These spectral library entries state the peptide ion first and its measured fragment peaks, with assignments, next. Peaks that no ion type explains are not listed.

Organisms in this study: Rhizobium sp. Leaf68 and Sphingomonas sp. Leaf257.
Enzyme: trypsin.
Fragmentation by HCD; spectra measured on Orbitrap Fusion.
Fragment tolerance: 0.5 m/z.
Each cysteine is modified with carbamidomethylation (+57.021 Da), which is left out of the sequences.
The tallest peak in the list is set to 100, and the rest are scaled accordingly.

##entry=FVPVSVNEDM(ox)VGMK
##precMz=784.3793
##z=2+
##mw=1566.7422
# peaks
129.1 [5] [y1-H2O]
147.1 [6] [y1]
219.1 [39] [a2]
247.2 [12] [b2]
278.3 [4] [y2]
326.2 [4] [b3-H2O]
335.3 [12] [y3]
344.3 [5] [b3]
434.3 [4] [y4]
502.3 [6] [a5]
581.5 [9] [y5]
629.2 [22] [b6]
652.5 [18] [y12-H2O^2]
661.5 [100] [y12^2]
696.5 [12] [y6]
825.4 [8] [y7]
922.4 [4] [y8-NH3]
939.4 [22] [y8]
940.4 [7] [y8 iso1]
1038.4 [9] [y9]
1039.5 [4] [y9 iso1]
1125.5 [34] [y10]
1126.5 [9] [y10 iso1]
Estimated confidence: 0.99

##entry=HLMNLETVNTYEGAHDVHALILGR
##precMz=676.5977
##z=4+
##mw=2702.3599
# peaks
136.1 [28] [imm Y]
175.2 [11] [y1]
223.2 [18] [a2]
232.2 [13] [y2]
251.2 [32] [b2]
345.2 [22] [y3]
369.8 [19] [b6^2]
382.2 [12] [b3]
420.2 [28] [b7^2 or y12^3]
458.3 [31] [y4]
496.2 [41] [b4]
497.3 [15] [b4 iso1]
565.9 [36] [y10^2]
571.4 [33] [y5]
577.4 [18] [b10^2]
609.4 [53] [b5 or b16^3]
630.1 [100] [y12^2]
642.4 [46] [y6]
643.5 [12] [y6 iso1]
694.6 [66] [y13^2]
738.4 [65] [b6]
739.3 [19] [b6 iso1]
776.1 [94] [y14^2]
779.5 [47] [y7]
780.6 [16] [y7 iso1]
821.4 [38] [b7-H2O]
826.7 [50] [y15^2]
839.3 [40] [b7]
840.3 [25] [b7 iso1]
878.7 [22] [y8]
879.7 [11] [y8 iso1]
883.7 [83] [y16^2]
933.3 [10] [y17^2]
938.5 [13] [b8]
993.6 [23] [y9]
Estimated confidence: 0.99

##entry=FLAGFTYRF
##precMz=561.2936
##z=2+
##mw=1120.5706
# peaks
233.2 [90] [a2]
261.1 [34] [b2]
305.1 [2] [y2-NH3]
322.2 [2] [y2]
332.2 [4] [b3]
485.2 [6] [y3]
586.4 [16] [y4]
587.3 [2] [y4 iso1]
733.5 [11] [y5]
734.5 [3] [y5 iso1]
790.4 [35] [y6]
791.4 [8] [y6 iso1]
844.4 [2] [y7-NH3]
861.5 [100] [y7]
862.5 [19] [y7 iso1]
974.6 [6] [y8]
975.5 [1] [y8 iso1]
Estimated confidence: 0.99

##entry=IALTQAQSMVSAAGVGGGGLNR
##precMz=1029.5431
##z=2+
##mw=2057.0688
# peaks
157.1 [11] [a2 or y1-H2O]
175.1 [27] [y1]
185.1 [26] [b2]
289.1 [10] [y2]
298.2 [19] [b3]
442.3 [10] [y4-NH3]
459.3 [10] [y4]
499.3 [10] [a5 or y5-NH3]
509.4 [9] [b5-H2O]
510.3 [11] [b5-NH3]
516.3 [12] [y5]
527.3 [14] [b5]
573.3 [27] [y6]
581.3 [10] [b6-NH3]
598.3 [15] [b6]
613.3 [12] [y7-NH3]
630.3 [100] [y7]
631.3 [28] [y7 iso1]
726.5 [11] [b7]
729.5 [16] [y8]
786.5 [49] [y9]
787.5 [29] [y9 iso1]
795.4 [10] [b8-H2O]
857.5 [50] [y10]
858.5 [23] [y10 iso1]
928.6 [25] [y11]
929.6 [11] [y11 iso1]
1015.6 [57] [y12]
1016.6 [37] [y12 iso1]
1114.7 [19] [y13]
1115.7 [16] [y13 iso1]
Estimated confidence: 0.99

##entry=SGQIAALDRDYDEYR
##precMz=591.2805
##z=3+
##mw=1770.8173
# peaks
117.1 [4] [a2]
136.1 [4] [imm Y]
145.0 [12] [b2]
175.1 [5] [y1]
273.1 [17] [b3]
338.2 [18] [y2]
386.2 [3] [b4]
467.2 [12] [y3]
468.2 [2] [y3 iso1]
508.8 [15] [y7^2]
537.4 [13] [y13-H2O^3]
557.4 [2] [y8-H2O^2]
566.4 [6] [y8^2]
582.3 [2] [y4]
622.9 [15] [y9^2]
658.4 [34] [y10^2]
694.0 [100] [y11^2]
745.3 [5] [y5]
746.3 [1] [y5 iso1]
750.5 [64] [y12^2]
814.6 [6] [y13^2]
843.0 [4] [y14^2]
Estimated confidence: 0.99

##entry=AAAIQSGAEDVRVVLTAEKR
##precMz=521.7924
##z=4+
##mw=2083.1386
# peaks
115.1 [21] [a2]
143.1 [27] [b2]
157.1 [33] [y1-H2O]
175.1 [19] [y1]
214.1 [38] [b3]
327.2 [8] [b4]
359.4 [13] [y6^2]
503.3 [18] [y4]
504.4 [8] [y4 iso1]
507.3 [7] [b11^2]
571.3 [22] [a7]
586.1 [100] [y10^2]
604.3 [20] [y5]
605.4 [6] [y5 iso1]
643.5 [23] [y11^2]
684.5 [8] [b14^2]
708.0 [25] [y12^2]
717.4 [20] [y6]
743.6 [16] [y13^2]
772.1 [52] [y14^2]
815.7 [70] [y15^2]
879.8 [21] [y16^2]
Estimated confidence: 0.99